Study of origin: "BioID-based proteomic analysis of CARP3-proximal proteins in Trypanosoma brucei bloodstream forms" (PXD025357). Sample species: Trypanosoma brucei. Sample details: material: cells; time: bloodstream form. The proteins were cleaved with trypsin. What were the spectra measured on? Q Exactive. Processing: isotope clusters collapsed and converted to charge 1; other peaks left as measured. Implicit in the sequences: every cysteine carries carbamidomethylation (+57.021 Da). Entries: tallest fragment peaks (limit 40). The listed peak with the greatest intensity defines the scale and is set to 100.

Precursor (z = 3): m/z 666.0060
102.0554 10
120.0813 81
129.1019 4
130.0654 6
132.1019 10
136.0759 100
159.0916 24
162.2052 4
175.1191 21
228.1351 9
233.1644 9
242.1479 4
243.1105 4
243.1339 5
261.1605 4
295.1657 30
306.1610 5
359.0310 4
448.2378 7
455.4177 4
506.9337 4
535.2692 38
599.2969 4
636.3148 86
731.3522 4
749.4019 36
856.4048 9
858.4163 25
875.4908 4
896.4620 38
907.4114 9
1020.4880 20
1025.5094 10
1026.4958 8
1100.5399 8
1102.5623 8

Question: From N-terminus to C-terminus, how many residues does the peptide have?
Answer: Length: 17 residues.

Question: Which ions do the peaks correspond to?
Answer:
175.1191: y1
448.2378: y3
535.2692: y4
636.3148: y5
749.4019: y6
896.4620: y7
1025.5094: y8
858.4163: b8
1100.5399: b10
233.1644: int(FL-CO)
243.1339: int(LE)
261.1605: int(FL)
102.0554: immonium E
120.0813: immonium F
159.0916: immonium W

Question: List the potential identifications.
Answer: FPTAASPWLEFLTSCLR
Confidence: 99%

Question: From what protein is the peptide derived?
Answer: cyclin-dependent kinase (Tb11.01.8550, Q381A7), residues 252 to 268.

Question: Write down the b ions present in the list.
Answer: b8 and b10.